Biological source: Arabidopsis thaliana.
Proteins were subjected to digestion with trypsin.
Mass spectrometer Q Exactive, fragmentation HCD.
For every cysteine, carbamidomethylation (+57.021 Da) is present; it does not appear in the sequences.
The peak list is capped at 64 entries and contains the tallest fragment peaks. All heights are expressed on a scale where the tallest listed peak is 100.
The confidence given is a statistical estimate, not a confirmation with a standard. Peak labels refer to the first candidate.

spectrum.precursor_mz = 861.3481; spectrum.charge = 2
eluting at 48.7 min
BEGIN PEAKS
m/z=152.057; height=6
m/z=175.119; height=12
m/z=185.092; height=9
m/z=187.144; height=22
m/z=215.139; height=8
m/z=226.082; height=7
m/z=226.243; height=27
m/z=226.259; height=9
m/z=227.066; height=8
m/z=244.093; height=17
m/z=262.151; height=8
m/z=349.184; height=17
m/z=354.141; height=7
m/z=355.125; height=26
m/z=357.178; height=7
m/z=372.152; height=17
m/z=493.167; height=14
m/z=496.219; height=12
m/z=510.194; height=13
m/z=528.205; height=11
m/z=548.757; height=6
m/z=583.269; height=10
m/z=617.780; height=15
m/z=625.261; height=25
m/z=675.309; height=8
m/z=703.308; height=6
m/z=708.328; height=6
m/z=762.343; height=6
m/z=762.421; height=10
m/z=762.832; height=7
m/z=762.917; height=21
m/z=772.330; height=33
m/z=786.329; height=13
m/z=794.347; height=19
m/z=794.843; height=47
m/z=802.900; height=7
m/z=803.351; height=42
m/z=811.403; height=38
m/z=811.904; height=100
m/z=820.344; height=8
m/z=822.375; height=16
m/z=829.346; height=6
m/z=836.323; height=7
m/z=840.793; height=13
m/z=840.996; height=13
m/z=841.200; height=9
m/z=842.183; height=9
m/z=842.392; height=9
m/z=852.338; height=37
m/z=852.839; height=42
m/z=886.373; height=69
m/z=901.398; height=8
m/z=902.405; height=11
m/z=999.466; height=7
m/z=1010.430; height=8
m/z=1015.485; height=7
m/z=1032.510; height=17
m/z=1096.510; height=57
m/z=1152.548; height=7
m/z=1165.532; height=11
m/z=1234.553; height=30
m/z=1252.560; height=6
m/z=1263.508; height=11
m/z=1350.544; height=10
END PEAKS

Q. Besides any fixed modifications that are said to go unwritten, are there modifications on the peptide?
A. Yes, it is modified: phosphorylation on S5 and oxidation on M11.

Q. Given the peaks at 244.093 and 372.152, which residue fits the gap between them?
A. The peaks are 128.059 apart, matching glutamine (Q) with residue mass 128.059.

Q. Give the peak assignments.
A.
  175.119 y1 +R
  262.151 y2 +S
  349.184 y3 +S
  496.219 y4 +M(ox)
  625.261 y5 +E
  772.330 y6 +F
  886.373 y7 +N
  999.466 y8 +I
  1096.510 y9 +P
  548.757 y9^2+
  1263.508 y10 +S(ph)
  1350.544 y11 +S
  244.093 b2 +QD
  372.152 b3 +Q
  836.323 b7
  708.328 y6-64
  822.375 y7-64
  1032.510 y9-64
  1165.532 y10-98
  583.269 y10-98^2+
  1252.560 y11-98
  226.082 b2-18
  227.066 b2-17
  354.141 b3-18
  355.125 b3-17
  528.205 b5-98
  829.346 precursor-64^2+
  852.338 precursor-18^2+
  852.839 precursor-17^2+

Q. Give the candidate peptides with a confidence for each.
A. QDQSS(ph)PINFEM(ox)SSR (prob. 99%)